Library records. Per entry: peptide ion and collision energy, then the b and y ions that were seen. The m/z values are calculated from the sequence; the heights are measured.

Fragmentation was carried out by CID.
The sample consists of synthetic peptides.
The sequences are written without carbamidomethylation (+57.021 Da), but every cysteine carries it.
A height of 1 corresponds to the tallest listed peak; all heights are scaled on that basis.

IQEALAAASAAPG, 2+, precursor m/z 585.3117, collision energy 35
moz: 173.092; i: 0.27; ann: y2+
moz: 244.129; i: 0.06; ann: y3+
moz: 371.193; i: 0.03; ann: b3+
moz: 402.198; i: 0.32; ann: y5+
moz: 442.230; i: 0.12; ann: b4+
moz: 473.235; i: 0.46; ann: y6+
moz: 544.273; i: 0.39; ann: y7+
moz: 555.314; i: 0.26; ann: b5+
moz: 615.310; i: 0.13; ann: y8+
moz: 626.351; i: 0.31; ann: b6+
moz: 697.388; i: 0.52; ann: b7+
moz: 728.394; i: 0.08; ann: y9+
moz: 768.425; i: 0.59; ann: b8+
moz: 799.431; i: 0.03; ann: y10+
moz: 855.457; i: 0.06; ann: b9+
moz: 926.494; i: 0.11; ann: b10+
moz: 928.473; i: 0.01; ann: y11+
moz: 997.531; i: 1.00; ann: b11+

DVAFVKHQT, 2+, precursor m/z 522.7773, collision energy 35
moz: 215.103; i: 0.14; ann: b2+
moz: 248.124; i: 0.04; ann: y2+
moz: 286.140; i: 0.15; ann: b3+
moz: 306.677; i: 0.01; ann: y5++
moz: 380.211; i: 0.09; ann: y6++
moz: 385.183; i: 0.08; ann: y3+
moz: 399.219; i: 0.02; ann: b7++
moz: 415.730; i: 0.43; ann: y7++
moz: 433.208; i: 0.13; ann: b4+
moz: 463.248; i: 0.40; ann: b8++
moz: 465.264; i: 0.25; ann: y8++
moz: 513.278; i: 1.00; ann: y4+
moz: 532.277; i: 0.05; ann: b5+
moz: 612.346; i: 0.26; ann: y5+
moz: 660.372; i: 0.04; ann: b6+
moz: 759.415; i: 0.18; ann: y6+
moz: 797.430; i: 0.04; ann: b7+
moz: 830.452; i: 0.18; ann: y7+

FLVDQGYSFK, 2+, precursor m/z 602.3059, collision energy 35
moz: 261.160; i: 0.39; ann: b2+
moz: 294.181; i: 0.04; ann: y2+
moz: 360.228; i: 0.08; ann: b3+
moz: 381.213; i: 0.15; ann: y3+
moz: 472.230; i: 0.04; ann: y8++
moz: 475.255; i: 0.09; ann: b4+
moz: 544.277; i: 0.05; ann: y4+
moz: 660.335; i: 0.02; ann: b6+
moz: 729.357; i: 0.15; ann: y6+
moz: 823.398; i: 0.06; ann: b7+
moz: 844.384; i: 0.55; ann: y7+
moz: 910.430; i: 0.02; ann: b8+
moz: 943.452; i: 1.00; ann: y8+
moz: 1056.536; i: 0.03; ann: y9+
moz: 1057.499; i: 0.04; ann: b9+

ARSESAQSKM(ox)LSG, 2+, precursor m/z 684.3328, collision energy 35
moz: 423.191; i: 0.13; ann: y4+
moz: 444.220; i: 0.20; ann: b4+
moz: 531.252; i: 0.13; ann: b5+
moz: 546.759; i: 0.27; ann: b10++
moz: 551.286; i: 0.07; ann: y5+
moz: 602.289; i: 0.33; ann: b6+
moz: 603.301; i: 0.67; ann: b11++
moz: 638.318; i: 0.53; ann: y6+
moz: 646.817; i: 0.60; ann: b12++
moz: 730.348; i: 0.67; ann: b7+
moz: 817.380; i: 0.33; ann: b8+
moz: 924.445; i: 0.13; ann: y9+
moz: 945.475; i: 1.00; ann: b9+

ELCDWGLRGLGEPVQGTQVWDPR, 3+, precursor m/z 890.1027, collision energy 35
moz: 272.172; i: 0.55; ann: y2+
moz: 387.199; i: 0.16; ann: y3+
moz: 400.706; i: 0.02; ann: y6++
moz: 479.741; i: 0.04; ann: y8++
moz: 518.192; i: 0.04; ann: b4+
moz: 543.770; i: 0.06; ann: y9++
moz: 544.253; i: 0.04; ann: b9++
moz: 573.278; i: 0.19; ann: y4+
moz: 593.304; i: 0.02; ann: y10++
moz: 600.795; i: 0.05; ann: b10++
moz: 629.306; i: 0.04; ann: b11++
moz: 641.831; i: 0.46; ann: y11++
moz: 672.346; i: 0.17; ann: y5+
moz: 693.827; i: 0.23; ann: b12++
moz: 704.271; i: 0.08; ann: b5+
moz: 706.352; i: 0.07; ann: y12++
moz: 734.863; i: 0.24; ann: y13++
moz: 742.354; i: 0.04; ann: b13++
moz: 761.292; i: 0.04; ann: b6+
moz: 791.405; i: 0.03; ann: y14++
moz: 791.888; i: 0.19; ann: b14++
moz: 800.405; i: 0.35; ann: y6+
moz: 819.915; i: 0.11; ann: y15++
moz: 855.917; i: 0.47; ann: b15++
moz: 874.376; i: 0.08; ann: b7+
moz: 897.966; i: 0.02; ann: y16++
moz: 901.453; i: 0.09; ann: y7+
moz: 934.952; i: 0.08; ann: b17++
moz: 954.508; i: 0.02; ann: y17++
moz: 958.474; i: 0.46; ann: y8+
moz: 983.019; i: 0.23; ann: y18++
moz: 998.981; i: 0.12; ann: b18++
moz: 1030.477; i: 0.12; ann: b8+
moz: 1048.515; i: 0.44; ann: b19++
moz: 1076.058; i: 0.10; ann: y19++
moz: 1086.533; i: 0.23; ann: y9+
moz: 1087.499; i: 0.15; ann: b9+
moz: 1133.572; i: 0.16; ann: y20++
moz: 1141.555; i: 0.48; ann: b20++
moz: 1185.601; i: 0.05; ann: y10+
moz: 1199.068; i: 1.00; ann: b21++
moz: 1200.583; i: 0.80; ann: b10+
moz: 1213.587; i: 0.13; ann: y21++
moz: 1247.595; i: 0.02; ann: b22++
moz: 1257.604; i: 0.10; ann: b11+
moz: 1270.129; i: 0.01; ann: y22++
moz: 1282.654; i: 0.26; ann: y11+
moz: 1386.647; i: 0.41; ann: b12+
moz: 1411.696; i: 0.04; ann: y12+
moz: 1468.718; i: 0.05; ann: y13+
moz: 1582.768; i: 0.07; ann: b14+
moz: 1710.827; i: 0.02; ann: b15+

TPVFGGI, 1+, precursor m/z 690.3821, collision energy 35
moz: 199.108; i: 0.02; ann: b2+
moz: 246.145; i: 0.10; ann: y3+
moz: 298.176; i: 0.40; ann: b3+
moz: 393.213; i: 0.42; ann: y4+
moz: 445.245; i: 1.00; ann: b4+
moz: 492.282; i: 0.08; ann: y5+
moz: 502.266; i: 0.46; ann: b5+
moz: 559.287; i: 0.53; ann: b6+
moz: 589.334; i: 0.13; ann: y6+

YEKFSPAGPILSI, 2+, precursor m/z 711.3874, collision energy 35
moz: 219.134; i: 0.07; ann: y2+
moz: 293.113; i: 0.10; ann: b2+
moz: 332.218; i: 0.08; ann: y3+
moz: 421.208; i: 0.07; ann: b3+
moz: 440.714; i: 0.03; ann: b8++
moz: 489.240; i: 0.02; ann: b9++
moz: 542.355; i: 0.19; ann: y5+
moz: 545.782; i: 0.13; ann: b10++
moz: 565.334; i: 0.07; ann: y11++
moz: 568.277; i: 0.18; ann: b4+
moz: 599.376; i: 0.23; ann: y6+
moz: 602.324; i: 0.43; ann: b11++
moz: 629.856; i: 0.06; ann: y12++
moz: 645.840; i: 0.54; ann: b12++
moz: 655.309; i: 0.90; ann: b5+
moz: 670.413; i: 0.12; ann: y7+
moz: 752.361; i: 0.05; ann: b6+
moz: 767.466; i: 1.00; ann: y8+
moz: 823.398; i: 0.31; ann: b7+
moz: 854.498; i: 0.18; ann: y9+
moz: 880.420; i: 0.22; ann: b8+
moz: 977.473; i: 0.02; ann: b9+
moz: 1001.567; i: 0.26; ann: y10+
moz: 1090.557; i: 0.42; ann: b10+
moz: 1129.662; i: 0.31; ann: y11+
moz: 1203.641; i: 0.40; ann: b11+
moz: 1258.704; i: 0.01; ann: y12+
moz: 1290.673; i: 0.02; ann: b12+

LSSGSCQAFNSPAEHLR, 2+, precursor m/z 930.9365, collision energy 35
moz: 288.155; i: 0.04; ann: b3+
moz: 345.177; i: 0.02; ann: b4+
moz: 425.262; i: 0.29; ann: y3+
moz: 432.209; i: 0.01; ann: b5+
moz: 462.238; i: 0.01; ann: y8++
moz: 535.773; i: 0.02; ann: y9++
moz: 554.305; i: 0.17; ann: y4+
moz: 571.291; i: 0.01; ann: y10++
moz: 592.240; i: 0.02; ann: b6+
moz: 625.342; i: 0.10; ann: y5+
moz: 635.320; i: 0.06; ann: y11++
moz: 715.336; i: 0.15; ann: y12++
moz: 720.298; i: 0.14; ann: b7+
moz: 722.394; i: 0.97; ann: y6+
moz: 758.852; i: 0.14; ann: y13++
moz: 787.362; i: 0.24; ann: y14++
moz: 791.335; i: 0.18; ann: b8+
moz: 809.426; i: 1.00; ann: y7+
moz: 830.878; i: 0.54; ann: y15++
moz: 874.394; i: 0.31; ann: y16++
moz: 923.469; i: 0.52; ann: y8+
moz: 938.404; i: 0.03; ann: b9+
moz: 1052.447; i: 0.14; ann: b10+
moz: 1070.538; i: 0.95; ann: y9+
moz: 1139.479; i: 0.16; ann: b11+
moz: 1141.575; i: 0.70; ann: y10+
moz: 1236.531; i: 0.01; ann: b12+
moz: 1269.633; i: 0.25; ann: y11+
moz: 1307.568; i: 0.04; ann: b13+
moz: 1429.664; i: 0.09; ann: y12+
moz: 1436.611; i: 0.10; ann: b14+
moz: 1516.696; i: 0.02; ann: y13+
moz: 1573.670; i: 0.10; ann: b15+
moz: 1660.750; i: 0.02; ann: y15+
moz: 1686.754; i: 0.27; ann: b16+

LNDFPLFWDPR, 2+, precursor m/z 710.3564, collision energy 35
moz: 272.172; i: 0.81; ann: y2+
moz: 343.161; i: 0.19; ann: b3+
moz: 387.199; i: 0.05; ann: y3+
moz: 490.230; i: 0.14; ann: b4+
moz: 573.278; i: 0.29; ann: y4+
moz: 653.814; i: 0.43; ann: y10++
moz: 700.366; i: 0.14; ann: b6+
moz: 720.346; i: 0.10; ann: y5+
moz: 833.430; i: 0.10; ann: y6+
moz: 847.435; i: 0.10; ann: b7+
moz: 930.483; i: 1.00; ann: y7+
moz: 1033.514; i: 0.14; ann: b8+
moz: 1077.552; i: 0.14; ann: y8+
moz: 1148.541; i: 0.95; ann: b9+
moz: 1192.579; i: 0.19; ann: y9+

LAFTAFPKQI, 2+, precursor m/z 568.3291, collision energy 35
moz: 185.128; i: 0.07; ann: b2+
moz: 260.160; i: 0.06; ann: y2+
moz: 332.197; i: 0.09; ann: b3+
moz: 388.255; i: 0.11; ann: y3+
moz: 402.734; i: 0.02; ann: y7++
moz: 433.245; i: 0.14; ann: b4+
moz: 438.753; i: 0.03; ann: b8++
moz: 476.269; i: 0.37; ann: y8++
moz: 485.308; i: 1.00; ann: y4+
moz: 502.782; i: 0.55; ann: b9++
moz: 504.282; i: 0.42; ann: b5+
moz: 511.787; i: 0.03; ann: y9++
moz: 632.377; i: 0.97; ann: y5+
moz: 651.350; i: 0.53; ann: b6+
moz: 703.414; i: 0.41; ann: y6+
moz: 748.403; i: 0.04; ann: b7+
moz: 804.461; i: 0.33; ann: y7+
moz: 876.498; i: 0.26; ann: b8+
moz: 951.530; i: 0.30; ann: y8+
moz: 1004.556; i: 0.43; ann: b9+
moz: 1022.567; i: 0.05; ann: y9+